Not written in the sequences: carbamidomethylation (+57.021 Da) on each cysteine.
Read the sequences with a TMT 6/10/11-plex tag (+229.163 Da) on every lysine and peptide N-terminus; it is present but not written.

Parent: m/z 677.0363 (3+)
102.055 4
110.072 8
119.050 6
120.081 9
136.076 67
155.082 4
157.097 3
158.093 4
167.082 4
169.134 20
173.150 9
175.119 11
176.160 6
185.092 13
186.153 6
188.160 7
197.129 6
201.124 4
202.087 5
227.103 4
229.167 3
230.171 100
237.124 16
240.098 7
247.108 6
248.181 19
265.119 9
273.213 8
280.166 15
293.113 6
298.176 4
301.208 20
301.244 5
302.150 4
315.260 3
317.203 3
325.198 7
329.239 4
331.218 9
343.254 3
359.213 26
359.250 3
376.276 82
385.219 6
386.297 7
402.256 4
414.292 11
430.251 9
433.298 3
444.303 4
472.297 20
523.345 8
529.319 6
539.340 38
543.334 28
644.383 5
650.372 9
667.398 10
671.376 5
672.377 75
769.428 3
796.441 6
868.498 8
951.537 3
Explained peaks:
  376.276 y1
  539.340 y2
  667.398 y3
  796.441 y4
  359.213 b1
  472.297 b2
  543.334 b3
  672.377 b4
  769.428 b5
  868.498 b6
  359.250 y1-17
  650.372 y3-17
  951.537 b7-18
  331.218 a1
  444.303 a2
  644.383 a4
  169.134 internal-PV-28
  197.129 internal-PV
  201.124 internal-VT
  227.103 internal-EP
  237.124 internal-TY-28
  247.108 internal-TY-18
  265.119 internal-TY
  280.166 internal-PVT-18
  293.113 internal-YE
  298.176 internal-PVT
  102.055 imm. E
  136.076 imm. Y
  230.171 whole tag
Rank 1: ELAEPVTTYEQYK (firm)
Theoretical neutral mass: 2028.0821 Da | Error: +2.4 ppm | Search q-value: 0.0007 | Order not fixed by the main ion series: T7-Y9

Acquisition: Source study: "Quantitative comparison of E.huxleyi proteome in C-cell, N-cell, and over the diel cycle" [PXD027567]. The analysed material came from Emiliania huxleyi. Enzymatic digestion was performed using trypsin. How were the spectra acquired? On Q Exactive HF, using HCD.